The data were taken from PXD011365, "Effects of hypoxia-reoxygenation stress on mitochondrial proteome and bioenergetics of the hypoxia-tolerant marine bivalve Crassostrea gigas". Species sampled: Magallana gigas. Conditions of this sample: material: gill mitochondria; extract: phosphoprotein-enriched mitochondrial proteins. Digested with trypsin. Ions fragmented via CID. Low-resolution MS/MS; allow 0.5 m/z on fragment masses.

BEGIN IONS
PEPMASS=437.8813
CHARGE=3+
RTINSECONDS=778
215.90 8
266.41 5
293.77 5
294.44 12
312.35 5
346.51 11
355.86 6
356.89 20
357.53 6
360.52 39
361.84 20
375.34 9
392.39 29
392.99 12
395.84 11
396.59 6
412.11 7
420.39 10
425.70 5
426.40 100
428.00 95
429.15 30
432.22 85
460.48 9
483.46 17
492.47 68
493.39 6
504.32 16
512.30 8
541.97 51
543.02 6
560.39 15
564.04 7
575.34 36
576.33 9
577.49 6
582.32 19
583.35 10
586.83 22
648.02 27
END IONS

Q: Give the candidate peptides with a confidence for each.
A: QTVEAAHAEAER - 99%

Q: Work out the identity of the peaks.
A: 375.34 -> y3 | 504.32 -> y4 | 575.34 -> y5 | 356.89 -> y6^2+ | 392.39 -> y7^2+ | 428.00 -> y8^2+ | 492.47 -> y9^2+ | 541.97 -> y10^2+ | 361.84 -> y10^3+ | 512.30 -> b5-NH3 | 582.32 -> b6-H2O | 560.39 -> b11-H2O^2+ | 432.22 -> parent-H2O^3+ | 576.33 -> y5 isotope | 583.35 -> b6-H2O isotope

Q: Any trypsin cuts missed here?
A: None were missed.

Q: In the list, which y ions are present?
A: y3, y4, y5, y6, y7, y8, y9 and y10.